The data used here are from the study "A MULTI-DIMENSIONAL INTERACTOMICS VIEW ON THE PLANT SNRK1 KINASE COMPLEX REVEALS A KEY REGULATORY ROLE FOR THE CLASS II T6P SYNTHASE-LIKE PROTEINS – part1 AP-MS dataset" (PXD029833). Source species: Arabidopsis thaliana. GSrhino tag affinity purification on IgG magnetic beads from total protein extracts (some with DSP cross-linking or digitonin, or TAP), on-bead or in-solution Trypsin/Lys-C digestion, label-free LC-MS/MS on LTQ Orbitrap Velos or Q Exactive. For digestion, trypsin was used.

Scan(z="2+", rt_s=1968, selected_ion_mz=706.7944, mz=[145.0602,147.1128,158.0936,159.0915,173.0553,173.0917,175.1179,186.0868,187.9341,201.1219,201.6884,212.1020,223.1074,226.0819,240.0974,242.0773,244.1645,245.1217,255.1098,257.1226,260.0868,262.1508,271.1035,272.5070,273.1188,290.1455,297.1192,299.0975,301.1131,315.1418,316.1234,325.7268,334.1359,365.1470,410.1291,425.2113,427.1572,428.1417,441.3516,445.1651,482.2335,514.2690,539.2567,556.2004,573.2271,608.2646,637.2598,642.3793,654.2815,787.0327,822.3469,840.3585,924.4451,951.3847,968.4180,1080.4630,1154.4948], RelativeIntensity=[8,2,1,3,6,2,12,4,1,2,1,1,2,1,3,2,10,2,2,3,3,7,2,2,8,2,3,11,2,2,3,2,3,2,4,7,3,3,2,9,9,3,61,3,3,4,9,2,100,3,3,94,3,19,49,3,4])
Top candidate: GDSGQQWN[+0.9840]GGYSR (99%)
Mods: deamidation on N8; Calculated mass: 1411.5753 Da; Intensity explained: 86%; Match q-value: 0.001; Order taken from the database: G1-D2, G4-Q5
Marked peaks:
654.2815 y6
840.3585 y7
539.2567 y5
968.4180 y8
951.3847 y8-NH3
175.1179 y1
299.0975 b4-H2O
637.2598 y6-NH3
445.1651 b5
482.2335 y4
145.0602 a2
273.1188 SGQ internal
262.1508 y2
425.2113 y3
173.0553 b2
186.0868 GQ internal
573.2271 b6
556.2004 b6-NH3
260.0868 b3
257.1226 QQ internal
428.1417 b5-NH3
159.0915 imm(W)
427.1572 b5-H2O
822.3469 y7-H2O
245.1217 y2-NH3
242.0773 b3-H2O
315.1418 QW internal
255.1098 SGQ-H2O internal
365.1470 GGYS internal
158.0936 y1-NH3